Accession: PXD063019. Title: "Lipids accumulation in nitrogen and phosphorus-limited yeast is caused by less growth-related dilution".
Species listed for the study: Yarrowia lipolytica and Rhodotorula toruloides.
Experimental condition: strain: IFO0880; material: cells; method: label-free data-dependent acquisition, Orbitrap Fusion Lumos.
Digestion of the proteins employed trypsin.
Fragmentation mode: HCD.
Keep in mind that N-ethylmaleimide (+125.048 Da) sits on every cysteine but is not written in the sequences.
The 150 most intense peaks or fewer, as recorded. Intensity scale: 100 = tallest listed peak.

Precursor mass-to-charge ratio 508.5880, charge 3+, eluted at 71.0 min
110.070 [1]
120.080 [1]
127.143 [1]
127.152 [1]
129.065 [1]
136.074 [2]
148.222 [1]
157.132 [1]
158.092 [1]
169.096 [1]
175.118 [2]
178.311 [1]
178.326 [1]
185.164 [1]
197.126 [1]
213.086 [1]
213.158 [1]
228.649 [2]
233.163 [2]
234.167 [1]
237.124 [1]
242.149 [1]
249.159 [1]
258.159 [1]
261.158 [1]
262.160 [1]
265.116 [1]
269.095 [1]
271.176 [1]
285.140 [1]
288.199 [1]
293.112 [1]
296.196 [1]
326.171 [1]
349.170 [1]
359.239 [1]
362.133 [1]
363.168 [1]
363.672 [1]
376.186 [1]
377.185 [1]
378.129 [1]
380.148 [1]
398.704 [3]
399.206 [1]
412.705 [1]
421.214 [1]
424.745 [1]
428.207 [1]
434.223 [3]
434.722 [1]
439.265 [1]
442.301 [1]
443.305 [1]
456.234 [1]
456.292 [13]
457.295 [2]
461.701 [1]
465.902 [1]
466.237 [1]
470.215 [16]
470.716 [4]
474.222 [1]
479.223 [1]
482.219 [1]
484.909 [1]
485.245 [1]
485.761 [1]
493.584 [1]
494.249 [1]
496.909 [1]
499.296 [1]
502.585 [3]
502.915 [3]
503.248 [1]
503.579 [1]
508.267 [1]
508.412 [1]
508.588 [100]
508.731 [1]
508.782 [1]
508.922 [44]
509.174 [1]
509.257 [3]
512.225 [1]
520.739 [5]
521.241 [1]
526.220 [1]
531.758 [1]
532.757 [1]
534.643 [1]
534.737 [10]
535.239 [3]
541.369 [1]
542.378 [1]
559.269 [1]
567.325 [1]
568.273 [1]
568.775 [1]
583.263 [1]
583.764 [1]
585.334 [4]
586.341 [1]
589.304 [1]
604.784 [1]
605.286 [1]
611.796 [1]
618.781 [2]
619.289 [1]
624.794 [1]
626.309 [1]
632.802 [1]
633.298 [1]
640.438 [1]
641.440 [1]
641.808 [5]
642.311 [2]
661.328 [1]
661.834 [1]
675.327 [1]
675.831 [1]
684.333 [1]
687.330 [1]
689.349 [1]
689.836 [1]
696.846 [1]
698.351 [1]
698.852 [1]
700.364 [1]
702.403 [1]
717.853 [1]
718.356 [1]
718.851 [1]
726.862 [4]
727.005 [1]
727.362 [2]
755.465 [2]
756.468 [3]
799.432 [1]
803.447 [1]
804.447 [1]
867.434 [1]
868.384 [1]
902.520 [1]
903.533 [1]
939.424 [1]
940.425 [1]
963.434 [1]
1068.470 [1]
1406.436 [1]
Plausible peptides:
1) AGIFAVQVDEPAIR plus a calcium ion in place of two protons (+37.947 Da), site not determined, probability 0.90
Precursor neutral mass: 1522.742 Da
Assignments: 120.080 = immonium F, 129.065 = b2+, 158.092 = y1-NH3+, 175.118 = y1+, 228.649 = y4++, 242.149 = b3+, 271.176 = y2-NH3+, 288.199 = y2+, 359.239 = y3+, 428.207 = y11+++, 439.265 = y4-NH3+, 456.292 = y4+, 457.295 = y4+ 13C, 465.902 = y12+++, 466.237 = y12+++ 13C, 474.222 = y8-H2O++, 484.909 = y13+++, 485.245 = y13+++ 13C, 502.585 = parent-H2O+++, 502.915 = parent-NH3+++, 503.248 = parent-NH3+++ 13C, 503.579 = parent-NH3+++ 13C2, 508.588 = parent+++, 508.922 = parent+++ 13C, 509.257 = parent+++ 13C2, 532.757 = y9++, 559.269 = y10-H2O++, 567.325 = y5-H2O+, 568.273 = y10++, 568.775 = y10++ 13C, 585.334 = y5+, 586.341 = y5+ 13C, 632.802 = y11-H2O++, 633.298 = y11-NH3++, 641.808 = y11++, 642.311 = y11++ 13C, 689.349 = y12-H2O++, 689.836 = y12-NH3++, 698.351 = y12++, 698.852 = y12++ 13C, 717.853 = y13-H2O++, 718.356 = y13-H2O++ 13C, 726.862 = y13++, 727.362 = y13++ 13C, 939.424 = b9+, 940.425 = b9+ 13C, 1068.470 = b10+